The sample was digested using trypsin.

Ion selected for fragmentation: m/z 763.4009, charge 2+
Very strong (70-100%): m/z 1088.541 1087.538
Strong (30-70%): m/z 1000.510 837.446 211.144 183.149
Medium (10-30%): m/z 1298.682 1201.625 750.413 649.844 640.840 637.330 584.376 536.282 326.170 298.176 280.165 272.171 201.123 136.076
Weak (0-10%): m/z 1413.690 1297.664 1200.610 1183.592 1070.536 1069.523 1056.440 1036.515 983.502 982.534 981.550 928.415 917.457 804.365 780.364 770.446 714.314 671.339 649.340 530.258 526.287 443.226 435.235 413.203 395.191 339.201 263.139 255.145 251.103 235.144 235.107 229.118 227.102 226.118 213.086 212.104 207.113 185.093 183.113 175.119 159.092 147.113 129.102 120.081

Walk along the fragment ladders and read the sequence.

From precursor m/z 763.4009 and charge 2+, the neutral mass comes to 1524.787 Da.

Beginning at water plus a proton (19.018), read the y ions from the C-terminus:
y1 175.119: +156.101 = R
y2 272.171: +97.052 = P
y3 435.235: +163.064 = Y
y4 536.282: +101.047 = T
y5 637.330: +101.048 = T
y6 750.413: +113.083 = L/I
y7 837.446: +87.033 = S
y8 1000.510: +163.064 = Y
y9 1087.538: +87.028 = S
Intact peptide (MH+) less the final y ion: 438.26 = a gap (residues unknown)

b series | from N-terminus | start H+ (1.007):
b2 229.118: +228.111 = a gap that could be D + L/I, or E + V, or M + P
b3 326.170: +97.052 = P
b5 526.287: +200.117 = a gap that could be L/I + S, or T + V

Across the two ladders, b 326.170 to the complement of y 1087.538: 113.09 = L/I

From these steps alone: (228.111 Da)PLSYSLTTYPR. Leu and Ile weigh the same, so both are written L.

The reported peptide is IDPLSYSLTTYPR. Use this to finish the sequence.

ID accounts for the 228.111 gap (calc. 228.111).
Its calculated mass is 1524.782 Da, and the precursor gives 1524.787.

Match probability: 0.99
Fragment matches: 175.12 is y1, 272.17 is y2, 435.24 is y3, 536.28 is y4, 637.33 is y5, 750.41 is y6, 837.45 is y7, 1000.51 is y8, 1087.54 is y9, 649.34 is y11^2, 229.12 is b2, 326.17 is b3, 526.29 is b5, 255.15 is y2-NH3, 1069.52 is y9-H2O, 1183.59 is y10-NH3, 671.34 is b6-H2O, 201.12 is a2, 298.18 is a3, 183.15 is internal PL-CO, 185.09 is internal DP-CO, 211.14 is internal PL, 213.09 is internal DP, 251.10 is internal SY, 413.20 is internal DPLS, 136.08 is imm(Y), 1088.54 is y9 isotope